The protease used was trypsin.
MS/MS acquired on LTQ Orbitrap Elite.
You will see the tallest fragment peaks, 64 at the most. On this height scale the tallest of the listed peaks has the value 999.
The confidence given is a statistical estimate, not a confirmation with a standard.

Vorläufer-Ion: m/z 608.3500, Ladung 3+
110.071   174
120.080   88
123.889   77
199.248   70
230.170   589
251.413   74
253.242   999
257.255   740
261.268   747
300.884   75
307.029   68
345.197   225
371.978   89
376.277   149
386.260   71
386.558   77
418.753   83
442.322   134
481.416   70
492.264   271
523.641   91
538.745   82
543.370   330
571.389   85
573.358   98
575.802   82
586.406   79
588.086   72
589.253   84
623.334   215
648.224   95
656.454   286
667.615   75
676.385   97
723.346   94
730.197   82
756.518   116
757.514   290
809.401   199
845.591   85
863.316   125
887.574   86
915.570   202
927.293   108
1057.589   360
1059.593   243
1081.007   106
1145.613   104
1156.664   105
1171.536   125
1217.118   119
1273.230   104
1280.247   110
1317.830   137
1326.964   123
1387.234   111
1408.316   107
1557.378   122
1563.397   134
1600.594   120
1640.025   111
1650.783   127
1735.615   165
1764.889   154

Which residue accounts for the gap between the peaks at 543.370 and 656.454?
A difference of 113.084 is observed; it matches leucine or isoleucine (L/I), residue mass 113.084.

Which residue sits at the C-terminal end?
It is lysine (K).

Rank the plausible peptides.
[TMT6plex]-VITITGTVDAC[Carbamidomethyl]SK[TMT6plex]
Reliability: very high

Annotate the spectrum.
tag ion	230.170
y(1)	376.277
b(2)	442.322
b(3)	543.370
y(3)	623.334
b(4)	656.454
y(5)	809.401
a(7)	887.574
b(7)	915.570

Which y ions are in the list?
y1, y3 and y5.